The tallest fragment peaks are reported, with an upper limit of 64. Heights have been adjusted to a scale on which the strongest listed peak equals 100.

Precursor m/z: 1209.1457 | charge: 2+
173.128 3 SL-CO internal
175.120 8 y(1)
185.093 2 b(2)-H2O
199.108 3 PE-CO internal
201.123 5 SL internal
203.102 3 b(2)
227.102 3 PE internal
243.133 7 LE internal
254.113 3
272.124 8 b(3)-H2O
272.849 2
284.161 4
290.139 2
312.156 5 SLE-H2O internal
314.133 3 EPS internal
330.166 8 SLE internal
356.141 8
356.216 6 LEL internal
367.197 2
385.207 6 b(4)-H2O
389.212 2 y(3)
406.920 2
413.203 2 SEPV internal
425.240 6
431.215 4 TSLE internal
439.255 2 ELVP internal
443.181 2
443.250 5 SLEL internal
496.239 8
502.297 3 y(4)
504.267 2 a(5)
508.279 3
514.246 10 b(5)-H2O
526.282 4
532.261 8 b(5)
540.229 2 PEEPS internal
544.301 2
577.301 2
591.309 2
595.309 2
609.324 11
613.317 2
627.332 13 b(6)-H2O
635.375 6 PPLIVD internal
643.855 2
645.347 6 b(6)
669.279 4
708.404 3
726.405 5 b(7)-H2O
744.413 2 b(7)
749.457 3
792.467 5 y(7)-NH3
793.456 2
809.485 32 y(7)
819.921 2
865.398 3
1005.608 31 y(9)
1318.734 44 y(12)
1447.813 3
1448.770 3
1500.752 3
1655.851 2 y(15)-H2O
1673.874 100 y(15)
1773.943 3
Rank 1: TTSLELVPEEPSEPVPPLIVDR (99%)
Modified residues: none | Molecular formula: C108H177N25O37 | Monoisotopic mass: 2416.2737 Da | Error: +1.3 ppm | Order not shown by the fragments: S3-E5, P8-E10, P11-E13, P14-V15, P16-L18, V20-D21

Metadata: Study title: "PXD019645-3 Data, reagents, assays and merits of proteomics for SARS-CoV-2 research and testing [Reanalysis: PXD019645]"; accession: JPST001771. Sample conditions: material: cells. Protease: trypsin. MS used: Orbitrap Fusion Lumos.